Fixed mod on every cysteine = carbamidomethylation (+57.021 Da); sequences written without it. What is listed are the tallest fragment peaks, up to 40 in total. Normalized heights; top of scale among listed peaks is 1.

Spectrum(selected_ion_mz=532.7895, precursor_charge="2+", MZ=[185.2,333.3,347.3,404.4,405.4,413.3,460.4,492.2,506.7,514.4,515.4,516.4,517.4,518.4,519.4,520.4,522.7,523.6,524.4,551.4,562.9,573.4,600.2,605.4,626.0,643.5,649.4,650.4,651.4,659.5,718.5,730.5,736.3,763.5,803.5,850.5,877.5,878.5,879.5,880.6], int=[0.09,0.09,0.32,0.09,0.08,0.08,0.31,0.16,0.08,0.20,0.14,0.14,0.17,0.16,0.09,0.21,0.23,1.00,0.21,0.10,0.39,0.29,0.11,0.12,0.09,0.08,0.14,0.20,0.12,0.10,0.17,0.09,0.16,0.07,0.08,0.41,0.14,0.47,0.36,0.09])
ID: LTNYLLGDR
Match confidence: 99%
Modifications: none | Formula: C47H77N13O15 | Calculated mass: 1063.5662 Da | Bonds covered: 5 of 8
What each peak is: 523.6 precursor-H2O²⁺, 850.5 y7, 347.3 y3, 460.4 y4, 573.4 y5, 718.5 b6, 736.3 y6, 492.2 b4, 605.4 b5

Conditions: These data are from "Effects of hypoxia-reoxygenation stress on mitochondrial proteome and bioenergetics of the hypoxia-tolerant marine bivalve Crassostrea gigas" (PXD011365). Species: Magallana gigas. The sample: material: gill mitochondria; extract: phosphoprotein-enriched mitochondrial proteins. Digestion protease: trypsin. MS2 resolution: low (0.5 m/z tolerance).